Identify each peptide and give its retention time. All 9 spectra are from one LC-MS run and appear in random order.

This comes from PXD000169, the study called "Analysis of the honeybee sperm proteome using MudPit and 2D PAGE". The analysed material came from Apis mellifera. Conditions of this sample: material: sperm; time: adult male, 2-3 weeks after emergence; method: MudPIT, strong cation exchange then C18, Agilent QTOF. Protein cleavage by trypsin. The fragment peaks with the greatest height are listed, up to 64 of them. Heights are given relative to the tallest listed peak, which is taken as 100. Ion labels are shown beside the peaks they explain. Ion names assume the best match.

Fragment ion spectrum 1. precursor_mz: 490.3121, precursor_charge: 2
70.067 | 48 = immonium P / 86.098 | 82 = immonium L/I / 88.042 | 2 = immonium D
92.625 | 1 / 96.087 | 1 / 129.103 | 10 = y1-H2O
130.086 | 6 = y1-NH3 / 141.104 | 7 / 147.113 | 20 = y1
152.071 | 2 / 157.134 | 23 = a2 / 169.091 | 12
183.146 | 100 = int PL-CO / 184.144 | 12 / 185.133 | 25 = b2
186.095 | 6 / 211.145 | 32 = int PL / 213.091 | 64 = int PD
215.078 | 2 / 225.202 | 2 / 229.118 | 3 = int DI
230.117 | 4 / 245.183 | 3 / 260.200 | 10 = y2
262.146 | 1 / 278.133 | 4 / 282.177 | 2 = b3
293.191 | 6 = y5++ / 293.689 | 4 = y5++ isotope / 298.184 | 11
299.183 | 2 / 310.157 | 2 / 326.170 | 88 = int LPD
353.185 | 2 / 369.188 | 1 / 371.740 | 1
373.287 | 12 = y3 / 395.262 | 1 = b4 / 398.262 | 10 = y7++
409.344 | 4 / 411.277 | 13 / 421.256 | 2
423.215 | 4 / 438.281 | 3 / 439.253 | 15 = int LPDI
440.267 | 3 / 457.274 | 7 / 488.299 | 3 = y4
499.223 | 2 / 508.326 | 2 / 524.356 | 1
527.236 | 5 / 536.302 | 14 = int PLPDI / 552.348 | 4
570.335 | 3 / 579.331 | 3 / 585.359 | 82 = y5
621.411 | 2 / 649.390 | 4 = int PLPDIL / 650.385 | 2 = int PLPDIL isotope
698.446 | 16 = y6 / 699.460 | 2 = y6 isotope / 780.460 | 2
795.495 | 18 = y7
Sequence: LAPLPDILK
How sure: very strong, 99%
Elution time: 21.5 minutes

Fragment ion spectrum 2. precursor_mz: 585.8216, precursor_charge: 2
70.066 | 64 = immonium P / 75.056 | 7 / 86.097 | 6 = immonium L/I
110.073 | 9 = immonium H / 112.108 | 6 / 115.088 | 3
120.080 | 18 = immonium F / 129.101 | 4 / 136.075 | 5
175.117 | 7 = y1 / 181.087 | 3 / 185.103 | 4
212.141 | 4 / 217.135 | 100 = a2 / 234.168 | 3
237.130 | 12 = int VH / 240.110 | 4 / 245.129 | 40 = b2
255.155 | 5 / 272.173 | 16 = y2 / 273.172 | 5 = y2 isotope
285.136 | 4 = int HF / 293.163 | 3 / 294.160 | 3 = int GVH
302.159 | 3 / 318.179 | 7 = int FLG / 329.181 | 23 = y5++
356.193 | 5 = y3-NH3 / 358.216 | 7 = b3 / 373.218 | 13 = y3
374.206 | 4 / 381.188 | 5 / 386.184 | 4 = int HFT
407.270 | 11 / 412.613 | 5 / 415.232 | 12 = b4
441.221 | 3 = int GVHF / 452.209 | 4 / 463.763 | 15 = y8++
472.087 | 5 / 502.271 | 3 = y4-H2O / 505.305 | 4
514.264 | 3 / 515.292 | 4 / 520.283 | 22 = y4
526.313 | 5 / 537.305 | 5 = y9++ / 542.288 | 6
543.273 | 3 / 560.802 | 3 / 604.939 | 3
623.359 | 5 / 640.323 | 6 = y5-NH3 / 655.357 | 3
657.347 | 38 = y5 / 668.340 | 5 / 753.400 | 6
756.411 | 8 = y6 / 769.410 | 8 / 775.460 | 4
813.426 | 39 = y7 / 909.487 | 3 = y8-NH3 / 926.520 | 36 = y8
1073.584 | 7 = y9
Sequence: PFLGVHFTPR
How sure: very strong, 99%
Elution time: 21.8 minutes

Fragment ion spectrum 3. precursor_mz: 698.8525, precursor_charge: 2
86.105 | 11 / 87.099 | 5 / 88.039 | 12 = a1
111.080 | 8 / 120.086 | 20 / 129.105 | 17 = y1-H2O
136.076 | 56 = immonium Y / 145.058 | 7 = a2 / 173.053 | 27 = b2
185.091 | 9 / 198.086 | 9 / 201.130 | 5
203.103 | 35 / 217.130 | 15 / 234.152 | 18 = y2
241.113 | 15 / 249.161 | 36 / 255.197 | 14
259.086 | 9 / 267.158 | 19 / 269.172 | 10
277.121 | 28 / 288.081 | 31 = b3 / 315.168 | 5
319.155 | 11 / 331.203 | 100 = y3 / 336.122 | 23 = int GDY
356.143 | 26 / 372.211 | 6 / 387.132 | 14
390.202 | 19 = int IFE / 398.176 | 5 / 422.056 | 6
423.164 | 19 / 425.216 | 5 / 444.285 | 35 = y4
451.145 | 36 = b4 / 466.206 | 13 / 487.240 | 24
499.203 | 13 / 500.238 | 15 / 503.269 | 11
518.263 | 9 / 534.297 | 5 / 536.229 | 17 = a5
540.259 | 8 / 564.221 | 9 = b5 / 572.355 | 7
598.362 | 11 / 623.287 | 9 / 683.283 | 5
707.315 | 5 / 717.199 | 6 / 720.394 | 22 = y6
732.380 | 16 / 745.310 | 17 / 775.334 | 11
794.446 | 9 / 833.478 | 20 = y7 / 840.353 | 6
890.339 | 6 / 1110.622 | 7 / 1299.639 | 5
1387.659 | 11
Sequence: DGDYIIFELPSK
How sure: very strong, 99%
Elution time: 24.0 minutes

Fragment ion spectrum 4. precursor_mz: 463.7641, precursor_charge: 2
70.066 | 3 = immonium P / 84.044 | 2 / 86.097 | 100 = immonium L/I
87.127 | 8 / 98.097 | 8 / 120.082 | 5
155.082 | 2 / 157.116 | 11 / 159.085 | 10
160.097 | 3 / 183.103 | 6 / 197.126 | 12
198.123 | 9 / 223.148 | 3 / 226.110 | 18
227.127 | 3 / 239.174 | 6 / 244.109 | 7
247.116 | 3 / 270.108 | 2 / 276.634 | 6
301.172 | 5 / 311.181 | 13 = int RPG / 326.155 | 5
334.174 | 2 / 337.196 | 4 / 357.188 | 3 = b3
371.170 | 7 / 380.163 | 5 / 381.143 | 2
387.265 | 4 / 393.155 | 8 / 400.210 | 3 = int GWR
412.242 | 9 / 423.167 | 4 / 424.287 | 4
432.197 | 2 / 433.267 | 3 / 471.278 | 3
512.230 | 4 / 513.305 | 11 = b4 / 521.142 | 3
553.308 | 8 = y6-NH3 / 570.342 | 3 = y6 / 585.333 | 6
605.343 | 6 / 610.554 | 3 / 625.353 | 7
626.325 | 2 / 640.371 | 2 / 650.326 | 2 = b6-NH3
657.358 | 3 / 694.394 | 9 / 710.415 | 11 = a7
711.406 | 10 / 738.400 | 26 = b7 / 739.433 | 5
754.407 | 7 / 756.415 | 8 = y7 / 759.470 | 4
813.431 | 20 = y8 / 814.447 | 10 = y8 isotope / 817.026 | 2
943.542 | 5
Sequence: IGWRPGAIG
How sure: very strong, 99%
Elution time: 14.3 minutes

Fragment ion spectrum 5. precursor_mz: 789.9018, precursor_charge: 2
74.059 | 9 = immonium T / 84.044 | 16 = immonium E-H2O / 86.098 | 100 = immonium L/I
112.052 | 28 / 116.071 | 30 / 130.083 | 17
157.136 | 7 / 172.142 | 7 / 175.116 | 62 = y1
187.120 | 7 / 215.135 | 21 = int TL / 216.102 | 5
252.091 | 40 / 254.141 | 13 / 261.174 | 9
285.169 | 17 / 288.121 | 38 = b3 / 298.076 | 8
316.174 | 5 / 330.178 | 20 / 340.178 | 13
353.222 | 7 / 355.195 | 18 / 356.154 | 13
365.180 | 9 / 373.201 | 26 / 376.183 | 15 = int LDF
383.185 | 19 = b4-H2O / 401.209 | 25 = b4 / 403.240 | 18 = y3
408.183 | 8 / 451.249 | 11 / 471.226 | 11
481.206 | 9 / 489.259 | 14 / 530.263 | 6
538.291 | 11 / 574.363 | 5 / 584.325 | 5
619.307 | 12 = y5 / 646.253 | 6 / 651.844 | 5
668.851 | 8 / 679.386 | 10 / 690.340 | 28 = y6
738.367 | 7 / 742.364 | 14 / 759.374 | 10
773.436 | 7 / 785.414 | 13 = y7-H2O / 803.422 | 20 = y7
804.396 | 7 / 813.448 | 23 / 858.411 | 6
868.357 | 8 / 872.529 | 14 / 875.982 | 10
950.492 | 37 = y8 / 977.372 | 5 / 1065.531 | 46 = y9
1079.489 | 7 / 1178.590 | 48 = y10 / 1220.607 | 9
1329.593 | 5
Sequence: EGTLLDFIATDIDR
How sure: very strong, 99%
Elution time: 32.8 minutes

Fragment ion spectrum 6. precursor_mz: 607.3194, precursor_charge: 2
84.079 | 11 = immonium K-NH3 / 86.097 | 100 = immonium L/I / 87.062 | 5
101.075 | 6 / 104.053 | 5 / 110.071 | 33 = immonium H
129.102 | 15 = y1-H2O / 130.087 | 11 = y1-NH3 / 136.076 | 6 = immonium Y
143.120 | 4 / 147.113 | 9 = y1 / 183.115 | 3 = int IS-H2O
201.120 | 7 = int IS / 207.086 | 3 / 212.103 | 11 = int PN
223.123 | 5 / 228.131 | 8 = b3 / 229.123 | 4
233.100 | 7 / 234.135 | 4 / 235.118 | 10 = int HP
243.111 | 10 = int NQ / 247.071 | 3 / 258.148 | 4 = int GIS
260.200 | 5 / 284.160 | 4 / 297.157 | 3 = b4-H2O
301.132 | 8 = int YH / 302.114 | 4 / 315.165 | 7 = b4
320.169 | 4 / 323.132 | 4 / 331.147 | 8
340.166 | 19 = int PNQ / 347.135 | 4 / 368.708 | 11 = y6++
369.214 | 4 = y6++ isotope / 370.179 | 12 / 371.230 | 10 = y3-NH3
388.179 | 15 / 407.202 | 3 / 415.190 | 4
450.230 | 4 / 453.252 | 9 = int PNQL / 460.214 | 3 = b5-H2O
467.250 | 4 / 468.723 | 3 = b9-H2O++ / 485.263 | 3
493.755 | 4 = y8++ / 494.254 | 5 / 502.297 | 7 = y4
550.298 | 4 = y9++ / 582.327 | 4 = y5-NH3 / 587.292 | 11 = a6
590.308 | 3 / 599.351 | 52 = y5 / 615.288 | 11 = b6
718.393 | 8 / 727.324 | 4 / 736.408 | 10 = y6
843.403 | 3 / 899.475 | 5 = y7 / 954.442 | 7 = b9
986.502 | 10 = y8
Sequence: GGISYHPNQLK
How sure: very strong, 99%
Elution time: 7.2 minutes

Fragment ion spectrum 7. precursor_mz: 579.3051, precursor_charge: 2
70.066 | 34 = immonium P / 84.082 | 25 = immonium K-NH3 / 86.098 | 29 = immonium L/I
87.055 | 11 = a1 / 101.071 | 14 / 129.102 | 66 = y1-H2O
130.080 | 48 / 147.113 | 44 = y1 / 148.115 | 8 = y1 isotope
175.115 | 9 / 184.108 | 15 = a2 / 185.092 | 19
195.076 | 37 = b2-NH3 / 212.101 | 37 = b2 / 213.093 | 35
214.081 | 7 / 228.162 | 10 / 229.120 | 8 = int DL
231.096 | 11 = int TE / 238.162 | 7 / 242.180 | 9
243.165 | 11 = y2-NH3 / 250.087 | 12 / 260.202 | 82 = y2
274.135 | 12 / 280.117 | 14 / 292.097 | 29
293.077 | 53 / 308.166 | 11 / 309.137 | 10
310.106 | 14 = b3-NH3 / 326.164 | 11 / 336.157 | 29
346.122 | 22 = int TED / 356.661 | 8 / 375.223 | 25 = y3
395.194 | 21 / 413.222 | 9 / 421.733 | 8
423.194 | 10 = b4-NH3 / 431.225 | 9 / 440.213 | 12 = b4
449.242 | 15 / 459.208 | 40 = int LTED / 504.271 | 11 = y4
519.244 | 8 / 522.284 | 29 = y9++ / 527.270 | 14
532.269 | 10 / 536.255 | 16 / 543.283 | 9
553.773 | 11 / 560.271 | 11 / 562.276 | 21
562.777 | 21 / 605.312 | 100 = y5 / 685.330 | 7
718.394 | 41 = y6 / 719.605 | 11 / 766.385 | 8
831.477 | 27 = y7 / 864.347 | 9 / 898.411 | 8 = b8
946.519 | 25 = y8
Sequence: NPDLLTEDLK
How sure: very strong, 99%
Elution time: 16.8 minutes

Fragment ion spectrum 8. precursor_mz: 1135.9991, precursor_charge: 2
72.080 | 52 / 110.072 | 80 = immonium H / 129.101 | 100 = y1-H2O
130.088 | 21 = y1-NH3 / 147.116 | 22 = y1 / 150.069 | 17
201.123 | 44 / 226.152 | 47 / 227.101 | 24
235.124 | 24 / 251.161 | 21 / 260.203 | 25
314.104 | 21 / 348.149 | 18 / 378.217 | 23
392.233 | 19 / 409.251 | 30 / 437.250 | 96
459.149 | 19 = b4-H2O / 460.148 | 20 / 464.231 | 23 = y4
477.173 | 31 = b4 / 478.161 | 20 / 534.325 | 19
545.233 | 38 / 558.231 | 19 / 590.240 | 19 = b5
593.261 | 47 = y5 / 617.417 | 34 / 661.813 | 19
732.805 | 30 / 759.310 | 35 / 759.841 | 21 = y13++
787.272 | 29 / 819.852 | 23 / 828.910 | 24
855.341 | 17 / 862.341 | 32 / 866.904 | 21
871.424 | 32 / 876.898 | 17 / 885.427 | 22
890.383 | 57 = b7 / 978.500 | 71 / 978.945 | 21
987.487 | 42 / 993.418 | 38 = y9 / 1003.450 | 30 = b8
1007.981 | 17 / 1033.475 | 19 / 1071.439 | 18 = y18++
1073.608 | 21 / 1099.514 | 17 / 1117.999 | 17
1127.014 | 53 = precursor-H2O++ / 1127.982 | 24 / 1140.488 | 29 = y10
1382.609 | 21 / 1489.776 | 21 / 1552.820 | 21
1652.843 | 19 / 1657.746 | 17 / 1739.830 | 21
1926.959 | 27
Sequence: ESEMIYHIQFPTSDEAMDK
How sure: very strong, 99%
Elution time: 20.2 minutes

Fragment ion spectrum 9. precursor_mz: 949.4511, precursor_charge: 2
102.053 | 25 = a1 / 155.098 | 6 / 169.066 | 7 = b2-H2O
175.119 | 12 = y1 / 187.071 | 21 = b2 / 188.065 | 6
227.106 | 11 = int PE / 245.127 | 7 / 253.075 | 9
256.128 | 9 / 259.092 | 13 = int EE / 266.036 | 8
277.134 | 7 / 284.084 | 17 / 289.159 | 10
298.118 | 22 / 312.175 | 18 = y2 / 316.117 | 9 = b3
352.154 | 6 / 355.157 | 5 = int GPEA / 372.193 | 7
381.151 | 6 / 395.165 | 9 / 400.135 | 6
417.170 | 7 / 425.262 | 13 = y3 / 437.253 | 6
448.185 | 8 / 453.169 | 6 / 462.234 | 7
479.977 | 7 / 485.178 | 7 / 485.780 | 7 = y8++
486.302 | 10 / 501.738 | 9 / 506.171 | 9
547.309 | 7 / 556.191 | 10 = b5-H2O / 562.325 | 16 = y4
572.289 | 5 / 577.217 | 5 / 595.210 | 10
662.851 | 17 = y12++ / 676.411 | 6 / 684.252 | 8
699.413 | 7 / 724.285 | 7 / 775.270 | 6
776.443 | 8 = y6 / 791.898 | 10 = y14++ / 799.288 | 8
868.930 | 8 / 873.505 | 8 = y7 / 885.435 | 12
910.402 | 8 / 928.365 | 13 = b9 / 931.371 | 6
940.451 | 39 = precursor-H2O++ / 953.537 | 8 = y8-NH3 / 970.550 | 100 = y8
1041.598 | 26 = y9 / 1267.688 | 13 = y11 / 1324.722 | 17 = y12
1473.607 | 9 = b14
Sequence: EGEEEGPEAPPTLHIHR
How sure: very strong, 99%
Elution time: 9.6 minutes